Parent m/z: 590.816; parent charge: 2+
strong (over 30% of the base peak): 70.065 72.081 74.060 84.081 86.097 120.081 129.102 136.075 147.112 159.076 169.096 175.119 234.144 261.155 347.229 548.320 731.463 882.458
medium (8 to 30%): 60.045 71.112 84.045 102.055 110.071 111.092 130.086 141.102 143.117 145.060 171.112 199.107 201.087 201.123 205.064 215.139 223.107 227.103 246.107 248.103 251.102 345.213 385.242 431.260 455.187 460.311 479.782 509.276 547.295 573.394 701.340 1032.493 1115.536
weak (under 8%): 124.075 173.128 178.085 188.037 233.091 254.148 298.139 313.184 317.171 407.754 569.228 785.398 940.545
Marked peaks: 147.112 y1 +K, 234.144 y2 +S, 347.229 y3 +I, 460.311 y4 +L, 573.394 y5 +L, 731.463 y7 +GT, 159.076 b2 +TG, 246.107 b3 +S, 129.102 y1-H2O, 130.086 y1-NH3, 74.060 a1, 385.242 internal GTLL, 60.045 S immonium, 84.081 K-NH3 immonium, 86.097 L/I immonium
Proposed peptide: TGSGM(+15.99)GTLLISK
Conf.: 50%
Other possibilities: TGSGM(+15.99)GTLLLSK (50%)
The sequence fits with Ile and with Leu.

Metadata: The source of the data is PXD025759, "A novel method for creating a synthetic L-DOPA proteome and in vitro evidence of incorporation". The specimen is from Homo sapiens. Experimental condition: strain: SH-SY5Y; material: cell lysate tryptic digest (pooled, untreated cells); treatment: tyrosinase conversion; dose: tyrosinase:peptide 2:1. Digest: trypsin. Data were collected on Q Exactive.